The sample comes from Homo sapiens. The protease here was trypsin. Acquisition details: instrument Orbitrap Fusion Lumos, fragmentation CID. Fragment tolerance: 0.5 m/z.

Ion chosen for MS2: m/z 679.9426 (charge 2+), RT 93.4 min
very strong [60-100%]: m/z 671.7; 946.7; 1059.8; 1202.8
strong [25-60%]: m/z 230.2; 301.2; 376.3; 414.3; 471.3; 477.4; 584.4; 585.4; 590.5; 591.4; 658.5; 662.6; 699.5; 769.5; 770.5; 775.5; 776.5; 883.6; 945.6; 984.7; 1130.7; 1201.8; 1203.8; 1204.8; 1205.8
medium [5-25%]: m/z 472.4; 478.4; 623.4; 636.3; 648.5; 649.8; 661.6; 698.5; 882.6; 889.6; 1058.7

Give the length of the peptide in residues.
Residues: 9.

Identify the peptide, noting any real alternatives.
[TMT6plex]-ALGLNALTK[TMT6plex] [99%]

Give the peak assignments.
m/z 301.2: b1+
m/z 376.3: y1+
m/z 477.4: y2+
m/z 590.5: y3+
m/z 775.5: y5+
m/z 584.4: b4+
m/z 414.3: b2+
m/z 471.3: b3+
m/z 945.6: y7+
m/z 769.5: b6+
m/z 698.5: b5+
m/z 661.6: y4+
m/z 882.6: b7+
m/z 1058.7: y8+

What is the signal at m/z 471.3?
m/z 471.3 corresponds to b3+, i.e. the first 3 residues (ALG), charge 1+.

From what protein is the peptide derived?
Sideroflexin-1 (SFXN1, Q9H9B4), residues 162 to 170.